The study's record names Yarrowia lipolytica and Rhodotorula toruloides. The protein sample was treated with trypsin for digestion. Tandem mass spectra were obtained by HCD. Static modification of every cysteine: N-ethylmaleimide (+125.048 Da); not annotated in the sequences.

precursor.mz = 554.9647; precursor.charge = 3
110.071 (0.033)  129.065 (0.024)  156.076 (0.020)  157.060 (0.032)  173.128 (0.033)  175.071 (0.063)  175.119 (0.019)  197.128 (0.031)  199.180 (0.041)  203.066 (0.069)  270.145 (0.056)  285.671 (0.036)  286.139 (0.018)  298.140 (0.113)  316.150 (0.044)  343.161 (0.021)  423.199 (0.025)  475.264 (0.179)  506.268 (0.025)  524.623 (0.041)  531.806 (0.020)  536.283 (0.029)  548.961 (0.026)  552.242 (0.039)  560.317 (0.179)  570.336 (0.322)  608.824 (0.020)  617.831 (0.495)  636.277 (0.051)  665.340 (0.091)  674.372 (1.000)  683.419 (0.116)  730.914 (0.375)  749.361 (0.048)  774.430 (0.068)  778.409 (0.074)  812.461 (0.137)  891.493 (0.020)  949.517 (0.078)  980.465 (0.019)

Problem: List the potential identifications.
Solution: N(deam)SIIDGLHELPGQIR (secure)

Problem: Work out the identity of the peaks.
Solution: 110.071 Imm-H | 175.071 a2 | 175.119 y1 | 203.066 b2 | 285.671 y5^2 | 286.139 int(IDG) | 298.140 b3-H2O | 316.150 b3 | 423.199 int(DGLH) | 475.264 y8^2 | 531.806 y9^2 | 548.961 precursor-H2O^3 | 560.317 y10^2 | 570.336 y5 | 608.824 y11-H2O^2 | 617.831 y11^2 | 674.372 y12^2 | 683.419 y6 | 730.914 y13^2 | 774.430 y14^2 | 812.461 y7 | 949.517 y8 | 980.465 b9